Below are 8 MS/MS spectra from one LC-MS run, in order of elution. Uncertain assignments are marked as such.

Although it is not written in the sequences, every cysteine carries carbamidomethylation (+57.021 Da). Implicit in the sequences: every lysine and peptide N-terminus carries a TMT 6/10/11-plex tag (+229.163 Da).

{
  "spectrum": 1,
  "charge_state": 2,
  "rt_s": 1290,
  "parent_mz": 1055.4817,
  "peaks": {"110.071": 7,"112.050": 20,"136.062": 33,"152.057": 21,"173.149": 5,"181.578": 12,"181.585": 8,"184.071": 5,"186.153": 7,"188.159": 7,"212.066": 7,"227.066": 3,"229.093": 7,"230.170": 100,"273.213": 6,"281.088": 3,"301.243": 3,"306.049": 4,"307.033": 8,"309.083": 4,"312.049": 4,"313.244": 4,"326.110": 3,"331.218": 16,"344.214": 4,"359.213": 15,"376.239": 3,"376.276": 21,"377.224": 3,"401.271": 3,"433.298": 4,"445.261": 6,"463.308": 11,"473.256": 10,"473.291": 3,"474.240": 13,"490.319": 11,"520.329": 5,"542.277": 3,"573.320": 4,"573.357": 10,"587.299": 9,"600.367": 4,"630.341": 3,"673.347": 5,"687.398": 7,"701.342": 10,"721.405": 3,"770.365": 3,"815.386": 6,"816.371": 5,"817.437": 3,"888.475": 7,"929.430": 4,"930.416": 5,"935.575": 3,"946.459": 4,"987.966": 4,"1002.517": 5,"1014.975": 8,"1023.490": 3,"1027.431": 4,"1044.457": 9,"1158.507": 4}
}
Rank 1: ENNNN[Deamidated]NNNSNNM[Oxidation]NK
How sure: 40%
Alternative assignments: ENNNNNN[Deamidated]NSNNM[Oxidation]NK - 35%; ENNNNN[Deamidated]NNSNNM[Oxidation]NK - 20%
Interpreted peaks (first sequence): 230.17 = tag ion | 331.22 = a1 | 359.21 = b1 | 376.28 = y1 | 445.26 = a2 | 473.26 = b2 | 473.29 = y2-NH3 | 490.32 = y2 | 573.36 = y3-CH4SO | 587.30 = b3 | 673.35 = a4 | 687.40 = y4-CH4SO | 701.34 = b4 | 816.37 = b5 | 888.48 = y6-CH4SO | 930.42 = b6 | 1002.52 = y7-CH4SO | 1023.49 = p-CH4SO 2+ | 1027.43 = b7-NH3 | 1044.46 = b7 | 1158.51 = b8

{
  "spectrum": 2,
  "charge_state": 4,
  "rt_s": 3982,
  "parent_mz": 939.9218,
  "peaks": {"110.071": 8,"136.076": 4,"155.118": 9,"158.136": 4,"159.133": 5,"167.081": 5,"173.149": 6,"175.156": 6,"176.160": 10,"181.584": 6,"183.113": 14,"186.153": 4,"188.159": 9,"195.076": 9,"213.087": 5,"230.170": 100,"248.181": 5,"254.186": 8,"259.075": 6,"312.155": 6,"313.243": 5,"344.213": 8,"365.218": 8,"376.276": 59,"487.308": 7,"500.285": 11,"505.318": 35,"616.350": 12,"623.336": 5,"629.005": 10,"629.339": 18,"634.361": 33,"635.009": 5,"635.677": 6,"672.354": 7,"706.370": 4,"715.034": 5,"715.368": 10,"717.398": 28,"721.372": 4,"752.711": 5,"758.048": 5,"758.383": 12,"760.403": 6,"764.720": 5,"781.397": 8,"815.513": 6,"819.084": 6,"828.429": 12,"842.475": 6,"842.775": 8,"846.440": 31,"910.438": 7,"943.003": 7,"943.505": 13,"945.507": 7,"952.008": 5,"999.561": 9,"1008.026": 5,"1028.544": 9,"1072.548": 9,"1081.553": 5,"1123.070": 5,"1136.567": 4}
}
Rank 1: NKNS[Phospho]DKS[Phospho]ET[Phospho]NDEEEVTVEM[Oxidation]EEK
How sure: 45%
Alternative assignments: NKNS[Phospho]DKS[Phospho]ETNDEEEVT[Phospho]VEM[Oxidation]EEK - 25%; NKNS[Phospho]DKSET[Phospho]NDEEEVT[Phospho]VEM[Oxidation]EEK - 15%; something unlisted - 15%
Interpreted peaks (first sequence): 230.17 = tag ion | 344.21 = b1 | 376.28 = y1 | 487.31 = y2-H2O | 500.29 = b5-H3PO4 2+ | 505.32 = y2 | 616.35 = y3-H2O | 634.36 = y3 | 717.40 = y4-CH4SO | 781.40 = y4 | 815.51 = b3 | 846.44 = y5-CH4SO | 910.44 = y5 | 945.51 = y6-CH4SO | 999.56 = b5-H3PO4

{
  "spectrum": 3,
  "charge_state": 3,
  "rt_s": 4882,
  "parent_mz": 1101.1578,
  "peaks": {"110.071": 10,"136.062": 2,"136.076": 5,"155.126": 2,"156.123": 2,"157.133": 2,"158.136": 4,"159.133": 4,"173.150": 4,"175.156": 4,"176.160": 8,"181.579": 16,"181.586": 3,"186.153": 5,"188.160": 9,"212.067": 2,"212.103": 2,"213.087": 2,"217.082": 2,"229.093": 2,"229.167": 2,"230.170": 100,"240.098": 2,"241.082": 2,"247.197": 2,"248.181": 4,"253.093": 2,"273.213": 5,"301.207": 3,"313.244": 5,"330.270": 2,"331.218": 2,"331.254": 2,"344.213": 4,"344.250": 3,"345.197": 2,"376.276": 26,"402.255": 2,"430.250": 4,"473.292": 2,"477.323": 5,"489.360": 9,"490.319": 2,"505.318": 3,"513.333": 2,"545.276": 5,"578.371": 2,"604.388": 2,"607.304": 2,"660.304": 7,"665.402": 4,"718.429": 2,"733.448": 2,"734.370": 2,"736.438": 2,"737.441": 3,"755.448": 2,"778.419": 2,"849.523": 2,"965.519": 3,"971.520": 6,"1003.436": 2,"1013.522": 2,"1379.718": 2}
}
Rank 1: AEDDYKKS[Phospho]S[Phospho]S[Phospho]CSS[Phospho]LASTTK
How sure: 10%
Alternative assignments: AEDDYKKSS[Phospho]S[Phospho]CS[Phospho]S[Phospho]LASTTK - 10%; AEDDYKKS[Phospho]S[Phospho]SCS[Phospho]S[Phospho]LASTTK - 10%; AEDDYKKS[Phospho]S[Phospho]S[Phospho]CS[Phospho]SLASTTK - 10%; something unlisted - 60%
Interpreted peaks (first sequence): 136.08 = imm(Y) | 230.17 = tag ion | 273.21 = a1 | 301.21 = b1 | 376.28 = y1 | 402.26 = a2 | 430.25 = b2 | 477.32 = y2 | 545.28 = b3 | 578.37 = y3 | 660.30 = b4 | 665.40 = y4 | 718.43 = y5-H2O | 736.44 = y5 | 849.52 = y6

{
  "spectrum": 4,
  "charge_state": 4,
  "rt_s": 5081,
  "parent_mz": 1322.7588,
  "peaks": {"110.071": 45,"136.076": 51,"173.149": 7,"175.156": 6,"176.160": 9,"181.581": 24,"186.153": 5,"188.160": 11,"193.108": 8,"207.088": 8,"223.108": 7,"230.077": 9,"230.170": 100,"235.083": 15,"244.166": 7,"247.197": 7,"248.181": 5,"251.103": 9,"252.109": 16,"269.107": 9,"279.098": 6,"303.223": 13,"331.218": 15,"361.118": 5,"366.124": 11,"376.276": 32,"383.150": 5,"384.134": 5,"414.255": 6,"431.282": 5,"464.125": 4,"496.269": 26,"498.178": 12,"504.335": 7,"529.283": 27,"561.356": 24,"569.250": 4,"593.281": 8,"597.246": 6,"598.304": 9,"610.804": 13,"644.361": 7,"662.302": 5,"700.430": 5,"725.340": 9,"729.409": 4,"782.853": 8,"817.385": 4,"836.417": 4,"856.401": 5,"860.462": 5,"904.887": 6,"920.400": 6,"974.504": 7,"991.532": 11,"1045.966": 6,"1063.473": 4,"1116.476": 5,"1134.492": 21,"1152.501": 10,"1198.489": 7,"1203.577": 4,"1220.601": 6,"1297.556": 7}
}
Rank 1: TM[Oxidation]DS[Phospho]SNGYDYVNHMDNVQYS[Phospho]YDTEEDEDDNDNDNCRGQK via the M+1 peak
How sure: 20%
Alternative assignments: TM[Oxidation]DS[Phospho]SNGYDYVNHMDNVQYSYDT[Phospho]EEDEDDNDNDNCRGQK via the M+1 peak - 15%; TM[Oxidation]DSS[Phospho]NGYDYVNHMDNVQYS[Phospho]YDTEEDEDDNDNDNCRGQK via the M+1 peak - 10%; TM[Oxidation]DS[Phospho]SNGYDYVNHMDNVQYSY[Phospho]DTEEDEDDNDNDNCRGQK via the M+1 peak - 10%; something unlisted - 45%
Interpreted peaks (first sequence): 110.07 = imm(H) | 136.08 = imm(Y) | 230.08 = internal-DN | 230.17 = tag ion | 251.10 = internal-YD-CO | 252.11 = internal-NH | 269.11 = internal-HM | 279.10 = internal-YD | 303.22 = a1 | 331.22 = b1 | 361.12 = internal-MDN | 376.28 = y1 | 383.15 = internal-NHM | 384.13 = internal-HMD | 414.26 = b2-CH4SO | 496.27 = y6 2+ | 498.18 = internal-NHMD | 504.34 = y2 | 529.28 = b3-CH4SO | 561.36 = y3 | 593.28 = b3 | 610.80 = y8 2+ | 662.30 = b4-H3PO4 | 700.43 = y4-NH3 | 725.34 = y10 2+ | 782.85 = y11 2+ | 860.46 = y5-NH3 | 904.89 = y13 2+ | 920.40 = b7-H3PO4 | 974.50 = y6-NH3 | 991.53 = y6 | 1198.49 = b9-H3PO4 | 1203.58 = y8-NH3 | 1220.60 = y8

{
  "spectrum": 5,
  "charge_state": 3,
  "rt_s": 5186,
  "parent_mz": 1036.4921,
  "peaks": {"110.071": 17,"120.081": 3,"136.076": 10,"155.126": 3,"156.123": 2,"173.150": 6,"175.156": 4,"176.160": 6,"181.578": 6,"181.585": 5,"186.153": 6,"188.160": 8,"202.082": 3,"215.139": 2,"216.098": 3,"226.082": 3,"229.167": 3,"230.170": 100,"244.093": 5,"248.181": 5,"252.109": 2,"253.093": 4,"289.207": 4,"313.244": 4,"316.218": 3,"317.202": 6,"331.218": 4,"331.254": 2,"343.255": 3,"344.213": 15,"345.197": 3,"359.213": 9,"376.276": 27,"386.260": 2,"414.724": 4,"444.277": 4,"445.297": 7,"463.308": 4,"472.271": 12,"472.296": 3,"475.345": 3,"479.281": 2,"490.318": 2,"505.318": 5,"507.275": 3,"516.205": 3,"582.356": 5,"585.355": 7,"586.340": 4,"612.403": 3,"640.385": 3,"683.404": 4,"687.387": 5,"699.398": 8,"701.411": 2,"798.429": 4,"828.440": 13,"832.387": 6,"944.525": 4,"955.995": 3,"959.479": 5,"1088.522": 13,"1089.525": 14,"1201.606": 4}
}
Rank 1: NQINEMEIISNSVEENHDTHS[Phospho]K via the M+1 peak
How sure: 45%
Alternative assignments: NQINEMEIISNSVEENHDT[Phospho]HSK via the M+1 peak - 30%; NQINEMEIISNS[Phospho]VEENHDTHSK via the M+1 peak - 10%; NQINEMEIIS[Phospho]NSVEENHDTHSK via the M+1 peak - 10%
Interpreted peaks (first sequence): 110.07 = imm(H) | 230.17 = tag ion | 316.22 = a1 | 344.21 = b1 | 376.28 = y1 | 444.28 = a2 | 445.30 = y2-H3PO4 | 472.27 = b2 | 582.36 = y3-H3PO4 | 585.36 = b3 | 683.40 = y4-H3PO4 | 699.40 = b4 | 798.43 = y5-H3PO4 | 828.44 = b5 | 959.48 = b6 | 1088.52 = b7 | 1089.53 = b7 13C | 1201.61 = b8

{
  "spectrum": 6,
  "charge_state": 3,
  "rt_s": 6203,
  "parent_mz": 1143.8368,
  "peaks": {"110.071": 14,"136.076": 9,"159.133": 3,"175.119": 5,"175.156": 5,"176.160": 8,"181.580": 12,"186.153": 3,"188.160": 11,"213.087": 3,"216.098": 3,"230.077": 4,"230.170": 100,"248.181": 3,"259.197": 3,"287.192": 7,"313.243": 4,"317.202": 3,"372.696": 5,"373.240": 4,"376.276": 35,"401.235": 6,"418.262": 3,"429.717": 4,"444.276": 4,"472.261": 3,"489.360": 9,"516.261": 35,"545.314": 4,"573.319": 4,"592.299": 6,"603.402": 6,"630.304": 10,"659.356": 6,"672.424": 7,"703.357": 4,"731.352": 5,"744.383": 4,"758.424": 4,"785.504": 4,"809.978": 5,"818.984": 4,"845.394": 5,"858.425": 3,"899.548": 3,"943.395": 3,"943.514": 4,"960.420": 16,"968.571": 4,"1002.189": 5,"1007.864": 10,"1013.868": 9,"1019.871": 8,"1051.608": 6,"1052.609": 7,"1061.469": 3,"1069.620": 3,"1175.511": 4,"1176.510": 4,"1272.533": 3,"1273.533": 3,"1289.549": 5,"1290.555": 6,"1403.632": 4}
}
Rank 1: GNDNTNDTNNLS[Phospho]S[Phospho]AKTS[Phospho]NIS[Phospho]NLK
How sure: 35%
Alternative assignments: GNDNTNDTNNLS[Phospho]SAKT[Phospho]S[Phospho]NIS[Phospho]NLK - 25%; GNDNTNDTNNLS[Phospho]S[Phospho]AKT[Phospho]SNIS[Phospho]NLK - 20%; GNDNTNDTNNLSS[Phospho]AKT[Phospho]S[Phospho]NIS[Phospho]NLK - 15%
Interpreted peaks (first sequence): 230.17 = tag ion | 259.20 = a1 | 287.19 = b1 | 373.24 = a2 | 376.28 = y1 | 401.24 = b2 | 489.36 = y2 | 516.26 = b3 | 603.40 = y3 | 630.30 = b4 | 672.42 = y4-H3PO4 | 703.36 = a5 | 731.35 = b5 | 785.50 = y5-H3PO4 | 845.39 = b6 | 899.55 = y6-H3PO4 | 943.40 = b7-NH3 | 960.42 = b7 | 1061.47 = b8 | 1175.51 = b9 | 1176.51 = y15-NH3 2+ | 1272.53 = b10-NH3 | 1273.53 = b10-NH3 13C | 1289.55 = b10 | 1290.56 = b10 13C

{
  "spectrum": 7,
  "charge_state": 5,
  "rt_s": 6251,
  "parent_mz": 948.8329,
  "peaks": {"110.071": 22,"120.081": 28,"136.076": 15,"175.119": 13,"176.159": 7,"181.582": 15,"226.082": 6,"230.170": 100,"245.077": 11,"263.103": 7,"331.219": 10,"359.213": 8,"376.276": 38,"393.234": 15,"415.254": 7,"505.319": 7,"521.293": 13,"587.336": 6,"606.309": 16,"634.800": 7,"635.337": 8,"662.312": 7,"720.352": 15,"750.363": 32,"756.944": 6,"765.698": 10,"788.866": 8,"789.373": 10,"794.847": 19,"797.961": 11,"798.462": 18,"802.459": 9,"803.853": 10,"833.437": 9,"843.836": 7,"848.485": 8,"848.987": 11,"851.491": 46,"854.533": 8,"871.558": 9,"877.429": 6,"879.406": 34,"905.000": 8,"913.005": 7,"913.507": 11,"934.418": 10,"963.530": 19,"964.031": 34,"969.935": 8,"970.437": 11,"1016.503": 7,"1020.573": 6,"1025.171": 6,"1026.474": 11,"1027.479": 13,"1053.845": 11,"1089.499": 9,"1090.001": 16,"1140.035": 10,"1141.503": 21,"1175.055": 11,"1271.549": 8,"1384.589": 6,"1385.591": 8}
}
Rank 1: YQNDEFDENVSHKNDAVGS[Phospho]IAYEMEQNEINEQERR via the M+1 peak
How sure: 65%
Alternative assignments: YQNDEFDENVS[Phospho]HKNDAVGSIAYEMEQNEINEQERR via the M+1 peak - 20%; something unlisted - 15%
Interpreted peaks (first sequence): 110.07 = imm(H) | 120.08 = imm(F) | 136.08 = imm(Y) | 175.12 = y1 | 230.17 = tag ion | 331.22 = y2 | 393.23 = b1 | 521.29 = b2 | 587.34 = internal-KND | 635.34 = b3 | 750.36 = b4 | 879.41 = b5 | 934.42 = y14 2+ | 969.94 = y15 2+ | 970.44 = y15 2+ 13C | 1026.47 = b6 | 1027.48 = b6 13C | 1089.50 = y18-H3PO4 2+ | 1090.00 = y18-H3PO4 2+ 13C | 1141.50 = b7 | 1384.59 = b9 | 1385.59 = b9 13C

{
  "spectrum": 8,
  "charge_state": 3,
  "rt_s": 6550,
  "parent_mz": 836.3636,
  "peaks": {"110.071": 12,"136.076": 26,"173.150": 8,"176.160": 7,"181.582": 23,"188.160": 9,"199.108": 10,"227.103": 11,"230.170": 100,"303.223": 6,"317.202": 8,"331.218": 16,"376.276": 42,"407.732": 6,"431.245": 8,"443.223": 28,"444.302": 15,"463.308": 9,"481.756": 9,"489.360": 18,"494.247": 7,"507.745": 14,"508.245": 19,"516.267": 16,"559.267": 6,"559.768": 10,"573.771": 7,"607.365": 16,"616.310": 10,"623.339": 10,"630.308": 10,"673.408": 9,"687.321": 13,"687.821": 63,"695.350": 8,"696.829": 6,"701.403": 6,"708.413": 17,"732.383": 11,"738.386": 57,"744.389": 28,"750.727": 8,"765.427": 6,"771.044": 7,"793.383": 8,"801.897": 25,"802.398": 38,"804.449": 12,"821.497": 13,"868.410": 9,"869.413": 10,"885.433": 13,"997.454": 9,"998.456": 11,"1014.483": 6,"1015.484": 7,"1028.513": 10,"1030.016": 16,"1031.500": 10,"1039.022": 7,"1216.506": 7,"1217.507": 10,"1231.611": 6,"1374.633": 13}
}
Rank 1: TIYTLY[Phospho]TDS[Phospho]NS[Phospho]RCSK
How sure: 50%
Alternative assignments: TIYTLYT[Phospho]DS[Phospho]NS[Phospho]RCSK - 25%; TIYTLY[Phospho]T[Phospho]DSNS[Phospho]RCSK - 20%
Interpreted peaks (first sequence): 136.08 = imm(Y) | 230.17 = tag ion | 303.22 = a1 | 331.22 = b1 | 376.28 = y1 | 444.30 = b2 | 463.31 = y2 | 481.76 = y6-H3PO4 2+ | 607.37 = b3 | 623.34 = y3 | 708.41 = b4 | 821.50 = b5

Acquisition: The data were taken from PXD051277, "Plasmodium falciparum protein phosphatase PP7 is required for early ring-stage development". Species of origin: Plasmodium falciparum 3D7. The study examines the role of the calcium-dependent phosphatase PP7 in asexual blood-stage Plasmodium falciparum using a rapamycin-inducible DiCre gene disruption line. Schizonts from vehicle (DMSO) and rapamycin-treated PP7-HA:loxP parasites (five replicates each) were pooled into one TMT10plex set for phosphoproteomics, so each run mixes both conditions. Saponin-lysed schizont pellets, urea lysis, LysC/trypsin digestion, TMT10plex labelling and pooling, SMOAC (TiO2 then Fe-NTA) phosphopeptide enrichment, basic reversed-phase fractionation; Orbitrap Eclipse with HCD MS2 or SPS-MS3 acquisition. Sample conditions: strain: 3D7 DiCre PP7-HA:loxP; material: schizonts (saponin-lysed parasite pellet); medium: RPMI 1640 with Albumax II in human erythrocytes; extract: SMOAC phosphopeptide enrichment, basic reversed-phase fractionation; tmt channels: vehicle (DMSO) vs rapamycin-induced PP7 disruption, 5 each; fraction: fraction 4. The protease used was trypsin. Tandem mass spectra were obtained on Orbitrap Eclipse by means of HCD fragmentation.